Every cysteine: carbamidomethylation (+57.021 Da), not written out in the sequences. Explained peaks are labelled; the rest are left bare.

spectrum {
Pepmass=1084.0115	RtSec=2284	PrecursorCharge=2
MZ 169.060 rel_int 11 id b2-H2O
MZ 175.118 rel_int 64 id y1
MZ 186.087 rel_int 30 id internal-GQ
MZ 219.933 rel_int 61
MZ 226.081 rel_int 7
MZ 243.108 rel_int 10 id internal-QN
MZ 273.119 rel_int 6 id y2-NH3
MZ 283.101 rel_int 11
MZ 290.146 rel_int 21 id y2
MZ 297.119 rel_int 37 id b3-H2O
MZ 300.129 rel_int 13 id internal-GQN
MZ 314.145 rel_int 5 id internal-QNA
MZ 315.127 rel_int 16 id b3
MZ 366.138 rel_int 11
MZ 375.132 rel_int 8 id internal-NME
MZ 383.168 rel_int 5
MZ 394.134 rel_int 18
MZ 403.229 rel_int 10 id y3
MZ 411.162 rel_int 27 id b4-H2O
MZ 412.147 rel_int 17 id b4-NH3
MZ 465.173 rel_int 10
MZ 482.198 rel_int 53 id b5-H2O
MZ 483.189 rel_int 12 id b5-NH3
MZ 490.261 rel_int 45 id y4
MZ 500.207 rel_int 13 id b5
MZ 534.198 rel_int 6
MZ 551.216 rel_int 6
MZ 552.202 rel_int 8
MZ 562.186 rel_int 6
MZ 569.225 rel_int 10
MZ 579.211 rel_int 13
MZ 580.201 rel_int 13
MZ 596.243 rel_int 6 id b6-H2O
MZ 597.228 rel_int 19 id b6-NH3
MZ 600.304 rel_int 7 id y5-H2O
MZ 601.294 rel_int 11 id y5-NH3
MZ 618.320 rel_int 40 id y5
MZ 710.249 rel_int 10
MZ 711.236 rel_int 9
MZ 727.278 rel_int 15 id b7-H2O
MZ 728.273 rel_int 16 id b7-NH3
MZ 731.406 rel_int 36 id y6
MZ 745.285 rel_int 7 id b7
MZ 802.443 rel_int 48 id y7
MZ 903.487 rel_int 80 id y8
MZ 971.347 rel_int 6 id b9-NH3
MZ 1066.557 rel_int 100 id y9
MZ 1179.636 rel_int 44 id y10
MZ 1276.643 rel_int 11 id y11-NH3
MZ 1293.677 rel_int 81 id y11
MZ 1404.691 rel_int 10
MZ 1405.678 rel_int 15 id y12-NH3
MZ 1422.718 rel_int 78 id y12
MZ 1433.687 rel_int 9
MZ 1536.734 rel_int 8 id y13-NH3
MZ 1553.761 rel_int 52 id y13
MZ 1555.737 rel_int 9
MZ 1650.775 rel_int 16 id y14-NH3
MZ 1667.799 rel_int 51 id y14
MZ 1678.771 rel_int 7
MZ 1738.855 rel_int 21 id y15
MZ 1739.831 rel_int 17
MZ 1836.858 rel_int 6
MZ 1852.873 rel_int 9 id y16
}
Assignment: EGQNANMENLYTALQSIDR (0.99)
Mods: none | Share of listed intensity explained: 82% | Order taken from the database: E1-Q3

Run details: Proteolytic enzyme: trypsin. The spectra come from Q Exactive HF, and fragmentation was by HCD.